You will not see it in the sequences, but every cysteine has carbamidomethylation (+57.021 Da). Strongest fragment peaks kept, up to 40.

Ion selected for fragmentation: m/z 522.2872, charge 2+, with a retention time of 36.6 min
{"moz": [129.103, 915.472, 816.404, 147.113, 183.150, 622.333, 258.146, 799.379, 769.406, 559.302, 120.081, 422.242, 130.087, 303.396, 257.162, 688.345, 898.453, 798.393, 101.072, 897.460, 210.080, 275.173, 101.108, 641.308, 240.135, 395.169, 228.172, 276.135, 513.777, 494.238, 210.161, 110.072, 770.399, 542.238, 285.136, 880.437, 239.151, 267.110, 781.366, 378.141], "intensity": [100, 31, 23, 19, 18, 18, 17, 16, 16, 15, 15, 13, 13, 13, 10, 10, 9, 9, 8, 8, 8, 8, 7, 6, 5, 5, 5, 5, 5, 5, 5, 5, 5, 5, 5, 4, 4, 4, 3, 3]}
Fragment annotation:
- 147.113: y1
- 275.173: y2
- 422.242: y3
- 559.302: y4
- 688.345: y5
- 816.404: y6
- 915.472: y7
- 228.172: b2
- 622.333: b5
- 769.406: b6
- 897.460: b7
- 129.103: y1-H2O
- 130.087: y1-NH3
- 257.162: y2-H2O
- 258.146: y2-NH3
- 798.393: y6-H2O
- 799.379: y6-NH3
- 898.453: y7-NH3
- 210.161: b2-H2O
- 880.437: b7-NH3
- 101.108: a1
- 513.777: parent-NH3++
- 267.110: internal EH
- 276.135: internal FQ
- 285.136: internal HF
- 395.169: internal QEH
- 494.238: internal VQEH
- 542.238: internal QEHF
- 101.072: immonium Q
- 110.072: immonium H
- 120.081: immonium F
Peptide matches:
#1 KVQEHFQK - 0.99
Calculated mass: 1042.5560 Da | Precursor error: +3.7 ppm | Backbone bonds with an ion: 7 of 7 | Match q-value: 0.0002 | Precursor neutral mass: 1042.560 Da | Order not fixed by the main ion series: none

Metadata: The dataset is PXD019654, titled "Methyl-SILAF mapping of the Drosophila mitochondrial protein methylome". The biological material was derived from Drosophila melanogaster. The digestion used trypsin. Tandem mass spectra were obtained by HCD.